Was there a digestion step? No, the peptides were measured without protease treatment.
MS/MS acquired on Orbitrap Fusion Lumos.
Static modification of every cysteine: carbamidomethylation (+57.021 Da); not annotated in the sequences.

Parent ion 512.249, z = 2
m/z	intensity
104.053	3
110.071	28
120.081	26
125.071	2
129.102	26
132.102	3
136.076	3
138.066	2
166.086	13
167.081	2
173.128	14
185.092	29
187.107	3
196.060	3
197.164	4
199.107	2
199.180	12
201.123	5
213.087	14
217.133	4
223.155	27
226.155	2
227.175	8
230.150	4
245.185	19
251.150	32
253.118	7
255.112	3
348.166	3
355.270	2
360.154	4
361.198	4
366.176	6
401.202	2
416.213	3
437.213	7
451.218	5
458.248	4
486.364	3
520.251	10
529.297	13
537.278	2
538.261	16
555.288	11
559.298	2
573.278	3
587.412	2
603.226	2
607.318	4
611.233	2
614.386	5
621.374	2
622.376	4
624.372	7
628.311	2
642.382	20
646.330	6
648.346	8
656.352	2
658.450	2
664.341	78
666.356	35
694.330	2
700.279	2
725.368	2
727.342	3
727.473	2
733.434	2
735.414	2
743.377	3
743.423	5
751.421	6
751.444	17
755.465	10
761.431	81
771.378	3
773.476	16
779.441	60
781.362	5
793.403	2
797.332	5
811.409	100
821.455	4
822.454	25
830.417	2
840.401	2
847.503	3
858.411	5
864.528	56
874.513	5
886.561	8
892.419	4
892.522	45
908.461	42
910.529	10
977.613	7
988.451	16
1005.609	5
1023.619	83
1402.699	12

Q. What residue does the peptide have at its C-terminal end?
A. Phenylalanine, F.

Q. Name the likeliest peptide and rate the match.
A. DPFGRPTSF (confidence 99%)

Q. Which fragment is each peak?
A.
120.081,F immonium
166.086,y1
185.092,a2
213.087,b2
253.118,y2
360.154,b3
361.198,internal FGR
451.218,y4
458.248,internal PFGR
573.278,b5
607.318,y5
646.330,y6-H2O
656.352,internal PFGRPT
664.341,y6
771.378,b7
793.403,y7-H2O
811.409,y7
830.417,a8
840.401,b8-H2O
858.411,b8
908.461,y8

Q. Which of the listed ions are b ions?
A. b2, b3, b5, b7 and b8.

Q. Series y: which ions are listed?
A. y1, y2, y4, y5, y6, y7 and y8.

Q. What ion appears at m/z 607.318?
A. m/z 607.318 is labelled y5, which refers to the last 5 residues (RPTSF), charge 1+.